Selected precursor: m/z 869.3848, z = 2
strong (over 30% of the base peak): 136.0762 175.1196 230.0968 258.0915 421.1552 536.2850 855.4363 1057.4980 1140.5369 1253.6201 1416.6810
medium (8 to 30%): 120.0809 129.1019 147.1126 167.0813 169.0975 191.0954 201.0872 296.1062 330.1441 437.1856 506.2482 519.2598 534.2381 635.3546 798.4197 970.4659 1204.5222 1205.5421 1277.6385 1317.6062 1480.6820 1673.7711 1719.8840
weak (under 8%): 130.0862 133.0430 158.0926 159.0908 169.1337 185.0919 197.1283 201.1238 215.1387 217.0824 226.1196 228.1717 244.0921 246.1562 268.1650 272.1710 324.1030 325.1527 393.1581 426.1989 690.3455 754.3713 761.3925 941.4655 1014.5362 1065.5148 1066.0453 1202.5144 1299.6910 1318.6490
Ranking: {"PC(+57.02)YLM(+15.99)SDGYVPTYR": "almost certain, 99%"}
Monoisotopic mass: 1736.7538 Da
Share of listed intensity explained: 73%
Backbone bonds with an ion: 10 of 13
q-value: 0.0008
From protein: Cyclic pyranopterin monophosphate synthase 1 (moaA1, A0ABY3YUF3)
Position in protein: 271-284
Taxon: Streptomyces rimosus
Measured neutral mass: 1736.755 Da
Stretches of unproven order: P1-C2, P11-Y13
Assigned peaks:
- y4, 536.2850
- b2, 258.0915
- y10-CH4SO, 1140.5369
- y7, 855.4363
- y9, 1057.4980
- b3, 421.1552
- y1, 175.1196
- y12-CH4SO, 1416.6810
- y11-CH4SO, 1253.6201
- a2, 230.0968
- imm(Y), 136.0762
- y8, 970.4659
- b4, 534.2381
- y5, 635.3546
- internal-C(+57.02)Y-CO, 296.1062
- y12, 1480.6820
- a4, 506.2482
- y4-NH3, 519.2598
- internal-C(+57.02)YL, 437.1856
- y6, 798.4197
- internal-VP-CO, 169.1337
- internal-C(+57.02)Y, 324.1030
- imm(C(cam)), 133.0430
- a3, 393.1581
- y1-NH3, 158.0926
- internal-VP, 197.1283

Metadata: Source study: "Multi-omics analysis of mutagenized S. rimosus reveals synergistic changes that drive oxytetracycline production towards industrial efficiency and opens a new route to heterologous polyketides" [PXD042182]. This one is from Streptomyces rimosus subsp. rimosus. Recorded for this sample: material: cells. The protease here was trypsin. These spectra were measured on Q Exactive HF. Fragment peaks have been charge-reduced to 1+ wherever their charge could be determined.